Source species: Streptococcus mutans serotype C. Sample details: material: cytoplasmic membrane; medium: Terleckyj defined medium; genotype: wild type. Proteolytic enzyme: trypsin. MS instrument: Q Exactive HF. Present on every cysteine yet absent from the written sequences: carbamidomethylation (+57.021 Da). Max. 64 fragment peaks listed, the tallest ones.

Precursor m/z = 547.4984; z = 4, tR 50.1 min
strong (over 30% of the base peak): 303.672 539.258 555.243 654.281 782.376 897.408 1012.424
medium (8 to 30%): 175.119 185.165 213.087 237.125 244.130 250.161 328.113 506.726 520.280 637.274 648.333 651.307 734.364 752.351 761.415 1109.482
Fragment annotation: 175.12 (y1 +R), 539.26 (y4 +SYN), 654.28 (y5 +D), 782.38 (y6 +K), 897.41 (y7 +D), 1012.42 (y8 +D), 506.73 (y8^2), 1109.48 (y9 +P), 555.24 (y9^2), 244.13 (b2 +DK), 520.28 (b4 +LY), 651.31 (b5 +M), 752.35 (b6 +T), 734.36 (b6-H2O), 637.27 (b10-NH3^2), 213.09 (internal-PD), 328.11 (internal-PDD)
Best hit: DKLYMTYYPDDKDSYNR - firm, 99%
Modifications: none; Calculated monoisotopic mass: 2185.9626 Da; Matched intensity: 76%; Cleavages seen: 11 of 16; Source protein: Alanine--tRNA ligase (alaS, Q8CWY0); Location: 123-139; Taxon: Streptococcus mutans; Precursor neutral mass: 2185.964 Da